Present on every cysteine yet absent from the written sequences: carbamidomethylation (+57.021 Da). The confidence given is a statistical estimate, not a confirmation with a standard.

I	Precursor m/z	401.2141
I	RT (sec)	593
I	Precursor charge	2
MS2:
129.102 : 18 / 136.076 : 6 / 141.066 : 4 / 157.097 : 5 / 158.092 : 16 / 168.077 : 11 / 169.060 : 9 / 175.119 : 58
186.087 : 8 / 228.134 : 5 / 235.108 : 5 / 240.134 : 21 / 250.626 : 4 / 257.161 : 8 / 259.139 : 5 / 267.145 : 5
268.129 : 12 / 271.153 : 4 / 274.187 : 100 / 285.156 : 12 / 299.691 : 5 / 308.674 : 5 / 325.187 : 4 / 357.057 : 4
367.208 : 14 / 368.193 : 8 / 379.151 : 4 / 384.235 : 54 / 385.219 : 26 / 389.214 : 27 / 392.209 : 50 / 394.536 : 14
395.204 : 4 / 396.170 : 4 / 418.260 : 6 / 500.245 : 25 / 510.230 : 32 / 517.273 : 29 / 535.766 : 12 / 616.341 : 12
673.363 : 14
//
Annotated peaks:
175.12	y1
274.19	y2
389.21	y3
517.27	y4
259.14	y4++
616.34	y5
308.67	y5++
673.36	y6
186.09	b2
285.16	b3
500.25	y4-NH3
250.63	y4-NH3++
168.08	b2-H2O
169.06	b2-NH3
267.15	b3-H2O
268.13	b3-NH3
395.20	b4-H2O
510.23	b5-H2O
158.09	a2
257.16	a3
392.21	precursor-H2O++
129.10	internal GV-CO
157.10	internal GV
228.13	internal VQ
Candidate: QGVQDVR
Match probability: 0.99
Not ruled out: -
PTMs: none; Calculated monoisotopic mass: 800.4141 Da; Share of listed intensity explained: 71%; Bond coverage: 6 of 6; Observed mass: 800.414 Da; Residues the ladder does not order: none

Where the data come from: Digested with trypsin. Mass spectrometer: Orbitrap Astral.